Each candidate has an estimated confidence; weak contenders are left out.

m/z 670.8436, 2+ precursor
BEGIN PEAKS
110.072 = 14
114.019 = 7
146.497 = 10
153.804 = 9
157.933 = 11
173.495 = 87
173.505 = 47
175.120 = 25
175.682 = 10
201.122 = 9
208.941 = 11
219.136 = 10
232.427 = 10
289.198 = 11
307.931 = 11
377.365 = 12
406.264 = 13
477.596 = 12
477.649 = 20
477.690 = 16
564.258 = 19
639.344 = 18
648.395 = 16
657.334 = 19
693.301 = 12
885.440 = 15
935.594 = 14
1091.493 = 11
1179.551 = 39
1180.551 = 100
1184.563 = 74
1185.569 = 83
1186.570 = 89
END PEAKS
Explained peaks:
y1+: 175.120
y5+: 564.258
b3+: 648.395
b1+: 406.264
y6+: 693.301
Proposed sequence: (+304.21)-TIEEAAC(+57.02)SR, very likely, 90%
Chemical formula: C48[13C]7H94N14[15N]2O20S
Theoretical neutral mass: 1339.6727 Da
Bond coverage: 4 of 8
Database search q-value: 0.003
Source protein: Nestin (Nes, Q6P5H2)
Residues: 105-113
Neutral mass: 1339.673 Da

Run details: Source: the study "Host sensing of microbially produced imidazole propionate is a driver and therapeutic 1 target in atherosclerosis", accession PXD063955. Biological source: Mus musculus. The peptides result from digestion with trypsin. Fragmentation was carried out by HCD, with Orbitrap Fusion as the instrument.